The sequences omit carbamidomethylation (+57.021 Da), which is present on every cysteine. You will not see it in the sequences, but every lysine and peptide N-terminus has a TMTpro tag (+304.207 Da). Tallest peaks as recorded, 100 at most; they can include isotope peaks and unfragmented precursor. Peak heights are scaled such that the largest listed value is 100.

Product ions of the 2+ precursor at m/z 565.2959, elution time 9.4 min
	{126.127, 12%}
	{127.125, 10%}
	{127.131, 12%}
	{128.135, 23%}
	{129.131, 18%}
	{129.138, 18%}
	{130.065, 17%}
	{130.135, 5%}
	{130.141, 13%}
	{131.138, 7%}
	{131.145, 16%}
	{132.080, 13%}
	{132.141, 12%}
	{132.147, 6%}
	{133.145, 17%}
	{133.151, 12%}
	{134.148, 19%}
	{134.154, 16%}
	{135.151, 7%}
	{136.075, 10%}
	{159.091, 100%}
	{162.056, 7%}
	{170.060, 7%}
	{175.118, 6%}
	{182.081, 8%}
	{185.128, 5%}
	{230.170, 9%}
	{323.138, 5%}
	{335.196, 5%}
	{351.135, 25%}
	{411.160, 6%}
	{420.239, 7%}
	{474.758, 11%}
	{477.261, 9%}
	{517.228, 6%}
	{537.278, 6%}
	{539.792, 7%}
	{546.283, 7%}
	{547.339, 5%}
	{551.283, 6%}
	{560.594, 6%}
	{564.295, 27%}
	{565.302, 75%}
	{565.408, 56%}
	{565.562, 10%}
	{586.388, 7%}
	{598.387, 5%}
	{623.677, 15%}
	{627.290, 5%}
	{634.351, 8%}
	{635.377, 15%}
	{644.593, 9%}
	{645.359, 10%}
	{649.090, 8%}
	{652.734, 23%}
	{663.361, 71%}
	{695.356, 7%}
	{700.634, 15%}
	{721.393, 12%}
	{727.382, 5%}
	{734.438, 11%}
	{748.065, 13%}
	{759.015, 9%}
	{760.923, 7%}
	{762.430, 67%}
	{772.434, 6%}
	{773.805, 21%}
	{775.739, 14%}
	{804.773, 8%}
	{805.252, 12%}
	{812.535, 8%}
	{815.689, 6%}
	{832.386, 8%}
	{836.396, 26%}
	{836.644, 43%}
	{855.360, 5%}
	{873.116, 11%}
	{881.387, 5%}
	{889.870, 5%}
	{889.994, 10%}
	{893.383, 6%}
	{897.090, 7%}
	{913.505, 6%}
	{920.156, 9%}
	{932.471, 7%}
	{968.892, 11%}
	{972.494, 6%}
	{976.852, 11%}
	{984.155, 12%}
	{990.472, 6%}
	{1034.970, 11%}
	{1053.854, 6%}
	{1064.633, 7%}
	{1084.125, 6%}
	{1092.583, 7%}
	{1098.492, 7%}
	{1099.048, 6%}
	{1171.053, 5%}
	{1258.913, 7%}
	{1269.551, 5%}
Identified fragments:
- 182.081: y(1)
- 477.261: b(2)
- 663.361: b(4)
- 762.430: b(5)
- 546.283: b(3)-18
- 734.438: a(5)
- 136.075: immonium Y
- 159.091: immonium W
- 126.127: reporter
- 127.125: reporter
- 127.131: reporter
- 128.135: reporter
- 129.131: reporter
- 129.138: reporter
- 130.135: reporter
- 130.141: reporter
- 131.138: reporter
- 131.145: reporter
- 132.141: reporter
- 132.147: reporter
- 133.145: reporter
- 133.151: reporter
- 134.148: reporter
- 134.154: reporter
- 135.151: reporter
Possible identities:
- GDSVVWY [0.90]
Mods: only the fixed ones
Molecular formula: C47[13C]7H77N9[15N]2O15
Calculated monoisotopic mass: 1128.5776 Da
Mass error: -0.3 ppm
Cleavages seen: 4 of 6
From protein: Ceruloplasmin (CP, P00450)
Protein positions: 639-645
Species: Homo sapiens
Precursor neutral mass: 1128.577 Da

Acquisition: The sample originates from Homo sapiens. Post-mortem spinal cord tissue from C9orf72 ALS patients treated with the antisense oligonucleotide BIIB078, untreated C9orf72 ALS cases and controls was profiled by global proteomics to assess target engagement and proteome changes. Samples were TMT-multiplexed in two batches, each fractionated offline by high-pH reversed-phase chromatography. Proteins were digested with trypsin. Data were collected with HCD fragmentation on Orbitrap Astral.